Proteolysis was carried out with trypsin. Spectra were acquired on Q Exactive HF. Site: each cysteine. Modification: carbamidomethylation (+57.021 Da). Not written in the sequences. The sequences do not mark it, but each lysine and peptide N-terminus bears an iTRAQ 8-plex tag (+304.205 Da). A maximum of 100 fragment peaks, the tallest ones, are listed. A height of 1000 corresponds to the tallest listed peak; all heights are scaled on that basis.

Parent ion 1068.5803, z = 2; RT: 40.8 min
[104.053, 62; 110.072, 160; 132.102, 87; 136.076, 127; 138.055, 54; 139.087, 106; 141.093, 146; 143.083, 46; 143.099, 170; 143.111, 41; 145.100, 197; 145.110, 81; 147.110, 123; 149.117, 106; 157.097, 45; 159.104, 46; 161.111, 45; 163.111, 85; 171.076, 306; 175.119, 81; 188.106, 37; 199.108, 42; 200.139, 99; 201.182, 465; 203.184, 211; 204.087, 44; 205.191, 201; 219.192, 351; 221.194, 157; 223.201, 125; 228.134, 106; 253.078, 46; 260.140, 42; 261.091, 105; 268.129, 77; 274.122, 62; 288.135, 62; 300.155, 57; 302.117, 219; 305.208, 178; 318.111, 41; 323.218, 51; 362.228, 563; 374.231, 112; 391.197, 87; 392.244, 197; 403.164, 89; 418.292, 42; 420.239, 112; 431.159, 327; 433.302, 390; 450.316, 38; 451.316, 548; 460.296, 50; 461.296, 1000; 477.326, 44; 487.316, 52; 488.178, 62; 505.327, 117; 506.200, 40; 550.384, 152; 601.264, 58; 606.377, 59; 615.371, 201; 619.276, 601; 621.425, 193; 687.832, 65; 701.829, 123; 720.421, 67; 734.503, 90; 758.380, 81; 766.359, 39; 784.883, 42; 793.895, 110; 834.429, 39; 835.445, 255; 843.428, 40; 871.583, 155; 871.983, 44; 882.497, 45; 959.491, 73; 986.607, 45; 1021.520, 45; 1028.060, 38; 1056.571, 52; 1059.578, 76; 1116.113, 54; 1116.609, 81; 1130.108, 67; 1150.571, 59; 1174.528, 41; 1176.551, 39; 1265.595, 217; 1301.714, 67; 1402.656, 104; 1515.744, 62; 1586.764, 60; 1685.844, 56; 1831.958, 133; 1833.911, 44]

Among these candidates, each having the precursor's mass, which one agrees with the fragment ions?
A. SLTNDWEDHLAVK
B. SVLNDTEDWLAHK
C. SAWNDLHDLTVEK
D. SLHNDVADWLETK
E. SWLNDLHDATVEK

Candidate A. Match counts for b and y ions: 23 for A, 4 for B, 4 for C, 5 for D and 4 for E.

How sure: almost certain, 99%
Labelled peaks:
| m/z | ion |
|---|---|
| 110.072 | imm H |
| 392.244 | b1 |
| 431.159 | internal DWE |
| 451.316 | y1 |
| 477.326 | a2 |
| 487.316 | b2-H2O |
| 505.327 | b2 |
| 550.384 | y2 |
| 606.377 | b3 |
| 621.425 | y3 |
| 701.829 | b9++ |
| 720.421 | b4 |
| 734.503 | y4 |
| 758.380 | b10++ |
| 784.883 | b11-H2O++ |
| 793.895 | b11++ |
| 834.429 | b12-H2O++ |
| 835.445 | b5 |
| 843.428 | b12++ |
| 871.583 | y5 |
| 986.607 | y6 |
| 1021.520 | b6 |
| 1059.578 | prec-H2O++ |
| 1150.571 | b7 |
| 1265.595 | b8 |
| 1301.714 | y8 |
| 1402.656 | b9 |
| 1515.744 | b10 |
| 1586.764 | b11 |
| 1685.844 | b12 |